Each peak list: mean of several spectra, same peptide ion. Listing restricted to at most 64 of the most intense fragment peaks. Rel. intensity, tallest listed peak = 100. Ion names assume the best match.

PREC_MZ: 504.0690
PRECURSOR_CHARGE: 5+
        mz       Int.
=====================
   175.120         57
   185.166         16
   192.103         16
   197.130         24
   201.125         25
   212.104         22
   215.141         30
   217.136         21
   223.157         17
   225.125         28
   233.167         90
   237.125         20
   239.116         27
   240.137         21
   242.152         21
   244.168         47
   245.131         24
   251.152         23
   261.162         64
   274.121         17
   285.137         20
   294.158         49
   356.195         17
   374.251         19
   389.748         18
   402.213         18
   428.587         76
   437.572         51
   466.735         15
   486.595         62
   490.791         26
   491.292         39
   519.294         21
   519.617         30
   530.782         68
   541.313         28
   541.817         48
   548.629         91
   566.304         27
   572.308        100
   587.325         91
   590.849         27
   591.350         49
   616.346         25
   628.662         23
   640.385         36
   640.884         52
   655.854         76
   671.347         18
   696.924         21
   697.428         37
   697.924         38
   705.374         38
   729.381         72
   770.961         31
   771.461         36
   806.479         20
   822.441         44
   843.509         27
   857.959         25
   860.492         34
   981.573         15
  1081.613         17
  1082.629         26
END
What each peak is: y1 at 175.120, y7++ at 402.213, y8++ at 466.735, y9++ at 530.782, y10++ at 587.325, y11++ at 655.854, y11+++ at 437.572, y12+++ at 486.595, y13+++ at 519.617, y14++ at 822.441, y14+++ at 548.629, y15++ at 857.959, y15+++ at 572.308, b2 at 261.162, b5 at 616.346, a2 at 233.167, internal HI-CO at 223.157, internal HI at 251.152, internal FH at 285.137, internal LNQ at 356.195
Best hit: LFLNQWASVFHIKENTARGER (99%)
Modifications: none | Formula: C114H174N34O31 | Theoretical neutral mass: 2515.3084 Da | Backbone bonds with an ion: 12 of 20 | Residues whose order the peaks leave open: L1-F2, L3-Q5, N15-E20

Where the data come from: organism=Escherichia coli. Fragmented by HCD.